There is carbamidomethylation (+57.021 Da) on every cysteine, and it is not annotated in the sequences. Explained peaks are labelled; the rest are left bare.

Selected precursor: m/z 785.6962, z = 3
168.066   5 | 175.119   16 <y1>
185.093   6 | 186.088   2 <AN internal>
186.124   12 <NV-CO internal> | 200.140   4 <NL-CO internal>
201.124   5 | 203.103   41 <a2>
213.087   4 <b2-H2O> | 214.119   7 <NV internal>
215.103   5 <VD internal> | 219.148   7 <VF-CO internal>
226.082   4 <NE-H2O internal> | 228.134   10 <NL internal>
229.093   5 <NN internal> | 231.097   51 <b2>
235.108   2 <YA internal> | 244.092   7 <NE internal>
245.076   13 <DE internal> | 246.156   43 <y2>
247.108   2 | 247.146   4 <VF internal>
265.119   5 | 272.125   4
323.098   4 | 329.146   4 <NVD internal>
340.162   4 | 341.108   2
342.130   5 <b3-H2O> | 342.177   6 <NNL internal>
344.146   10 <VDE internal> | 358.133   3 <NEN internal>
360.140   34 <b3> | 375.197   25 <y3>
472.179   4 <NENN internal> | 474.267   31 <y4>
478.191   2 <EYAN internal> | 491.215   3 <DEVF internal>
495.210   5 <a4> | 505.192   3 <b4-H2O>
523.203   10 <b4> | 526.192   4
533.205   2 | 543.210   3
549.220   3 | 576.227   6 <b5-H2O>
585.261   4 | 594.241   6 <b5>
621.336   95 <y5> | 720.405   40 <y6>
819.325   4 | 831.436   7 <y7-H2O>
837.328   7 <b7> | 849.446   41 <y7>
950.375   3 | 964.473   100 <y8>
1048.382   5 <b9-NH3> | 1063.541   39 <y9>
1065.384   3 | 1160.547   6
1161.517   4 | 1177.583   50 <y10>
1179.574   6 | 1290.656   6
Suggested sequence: TEEYANENNLNVDEVFVEAR - high, 99%
Mass error: +0.2 ppm
Explained intensity: 90%
Backbone bonds with an ion: 15 of 19
From protein: DUF1993 domain-containing protein (BJF96_g71, A0AA44WRS9)
Observed mass: 2354.067 Da

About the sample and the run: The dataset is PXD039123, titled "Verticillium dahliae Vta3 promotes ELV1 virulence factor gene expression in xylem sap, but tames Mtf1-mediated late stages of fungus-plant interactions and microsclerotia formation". Organism of origin: Verticillium dahliae JR2. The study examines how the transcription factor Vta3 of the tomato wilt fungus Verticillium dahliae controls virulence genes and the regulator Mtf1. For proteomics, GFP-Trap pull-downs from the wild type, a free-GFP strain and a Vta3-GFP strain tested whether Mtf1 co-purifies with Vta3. Mycelium grown 5 days in potato dextrose medium; protein extraction, GFP-Trap agarose pull-down, chloroform-methanol extraction, trypsin digest with RapiGest, StageTip cleanup; nanoLC-MS/MS on Q Exactive HF (HCD), MaxQuant/Perseus label-free analysis. Protease: trypsin. Run on Q Exactive HF. Fragment m/z values are singly charged equivalents where a charge could be assigned, and as recorded otherwise.